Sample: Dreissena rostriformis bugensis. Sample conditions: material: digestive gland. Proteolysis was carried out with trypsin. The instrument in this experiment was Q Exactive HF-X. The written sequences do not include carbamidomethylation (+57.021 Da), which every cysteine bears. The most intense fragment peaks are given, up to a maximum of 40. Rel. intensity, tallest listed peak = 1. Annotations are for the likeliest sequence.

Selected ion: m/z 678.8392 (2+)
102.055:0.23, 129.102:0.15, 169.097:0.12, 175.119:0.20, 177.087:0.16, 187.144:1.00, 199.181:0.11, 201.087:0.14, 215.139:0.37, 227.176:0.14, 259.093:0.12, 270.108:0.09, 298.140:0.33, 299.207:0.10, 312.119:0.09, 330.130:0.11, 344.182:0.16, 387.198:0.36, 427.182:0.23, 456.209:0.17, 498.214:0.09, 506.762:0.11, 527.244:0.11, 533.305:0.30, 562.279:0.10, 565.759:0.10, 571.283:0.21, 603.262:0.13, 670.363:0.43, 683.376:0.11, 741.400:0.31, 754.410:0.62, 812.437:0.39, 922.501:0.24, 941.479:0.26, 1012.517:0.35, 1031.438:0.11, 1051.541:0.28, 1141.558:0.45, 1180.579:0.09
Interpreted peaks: y1+ at 175.119 | a2+ at 199.181 | b2+ at 227.176 | y3+ at 387.198 | y10++ at 565.759 | y9+ at 1031.438
First choice: ILVGNKDDDPDR - 90%
Modified residues: none
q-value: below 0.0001
From protein: Ras-related protein Rab-35 (DPMN_013701, A0A9D4N7V3)
Residues: 157-168
Measured neutral mass: 1355.664 Da
Probably mixed in: TIEAEAAHGTVTR (2+), giving b2+ at 215.139 | b3+ at 344.182 | y5+ at 533.305 | y6+ at 670.363 | y7+ at 741.400 | y8+ at 812.437 | y9+ at 941.479 | y10+ at 1012.517 | y11+ at 1141.558